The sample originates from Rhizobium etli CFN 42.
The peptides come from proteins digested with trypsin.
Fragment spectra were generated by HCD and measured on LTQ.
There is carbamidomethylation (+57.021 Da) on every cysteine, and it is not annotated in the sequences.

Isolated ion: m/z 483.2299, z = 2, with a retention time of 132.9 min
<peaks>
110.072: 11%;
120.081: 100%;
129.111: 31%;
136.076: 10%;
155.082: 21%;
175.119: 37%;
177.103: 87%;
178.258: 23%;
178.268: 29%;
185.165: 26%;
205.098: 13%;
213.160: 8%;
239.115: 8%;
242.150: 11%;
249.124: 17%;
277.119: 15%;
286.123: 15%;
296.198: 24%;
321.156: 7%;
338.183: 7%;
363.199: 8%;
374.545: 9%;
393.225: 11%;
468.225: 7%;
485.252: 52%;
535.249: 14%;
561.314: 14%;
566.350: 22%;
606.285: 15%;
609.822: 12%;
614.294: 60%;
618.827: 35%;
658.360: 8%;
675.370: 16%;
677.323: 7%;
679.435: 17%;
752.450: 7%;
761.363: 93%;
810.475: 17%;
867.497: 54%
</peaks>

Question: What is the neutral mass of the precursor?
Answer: 964.445 Da = 2 × (m/z − 1.00728).

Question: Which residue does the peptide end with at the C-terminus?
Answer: Residue: arginine (R).

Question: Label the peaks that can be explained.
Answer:
- y1, 175.119
- y2, 338.183
- y3, 485.252
- y4, 614.294
- y5, 761.363
- b2, 205.098
- y2-NH3, 321.156
- y3-NH3, 468.225
- a2, 177.103
- internal FE-CO, 249.124
- internal FE, 277.119
- F immonium, 120.081
- Y immonium, 136.076

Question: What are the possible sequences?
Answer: GFFEFYR [99%]

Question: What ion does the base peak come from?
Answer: The peak at m/z 120.081 comes from F immonium, that is, the immonium ion of phenylalanine.

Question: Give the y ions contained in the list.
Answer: y1, y2, y3, y4 and y5.